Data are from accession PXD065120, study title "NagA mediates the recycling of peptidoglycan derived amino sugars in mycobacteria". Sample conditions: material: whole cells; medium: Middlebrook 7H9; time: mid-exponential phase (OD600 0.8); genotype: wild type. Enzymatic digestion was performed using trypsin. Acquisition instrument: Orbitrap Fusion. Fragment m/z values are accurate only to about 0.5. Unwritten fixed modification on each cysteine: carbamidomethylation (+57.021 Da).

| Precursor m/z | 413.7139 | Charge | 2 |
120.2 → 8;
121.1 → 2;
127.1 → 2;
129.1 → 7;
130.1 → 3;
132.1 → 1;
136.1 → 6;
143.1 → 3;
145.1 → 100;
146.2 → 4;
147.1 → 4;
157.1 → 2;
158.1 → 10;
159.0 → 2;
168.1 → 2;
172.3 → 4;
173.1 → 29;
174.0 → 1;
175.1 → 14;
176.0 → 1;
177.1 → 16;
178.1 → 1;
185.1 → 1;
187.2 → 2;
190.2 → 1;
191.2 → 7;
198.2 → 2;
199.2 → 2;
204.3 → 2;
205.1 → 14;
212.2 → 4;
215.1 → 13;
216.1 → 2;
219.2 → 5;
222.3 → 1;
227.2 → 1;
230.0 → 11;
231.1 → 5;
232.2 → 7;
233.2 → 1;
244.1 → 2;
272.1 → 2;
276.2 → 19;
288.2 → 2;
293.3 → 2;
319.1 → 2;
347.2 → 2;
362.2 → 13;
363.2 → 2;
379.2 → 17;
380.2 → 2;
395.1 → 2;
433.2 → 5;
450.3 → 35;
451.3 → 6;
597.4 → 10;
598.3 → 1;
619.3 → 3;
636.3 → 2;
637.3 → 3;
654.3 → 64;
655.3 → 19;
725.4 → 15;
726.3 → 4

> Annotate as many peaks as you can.
y1 175.1, y2 232.2, y3 379.2, y4 450.3, y5 597.4, y6 654.3, y7 725.4, b2 173.1, b3 230.0, y1-NH3 158.1, y2-NH3 215.1, y3-NH3 362.2, y4-NH3 433.2, y6-NH3 637.3, b3-H2O 212.2, a2 145.1, Imm-F 120.2, y3+i 380.2, y4+i 451.3, y5+i 598.3, y6+i 655.3, y7+i 726.3

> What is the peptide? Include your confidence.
{"TAGFAFGR": "confident"}

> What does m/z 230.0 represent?
The peak at m/z 230.0 is assigned to b3, which represents the first 3 residues (TAG), charge 1+.

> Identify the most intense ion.
What appears at m/z 145.1 is a2, namely the first 2 residues (TA), charge 1+, minus CO.

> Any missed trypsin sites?
Count: 0.

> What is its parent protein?
Catalase-peroxidase 1 (katG1, A0R609), residues 186 to 193.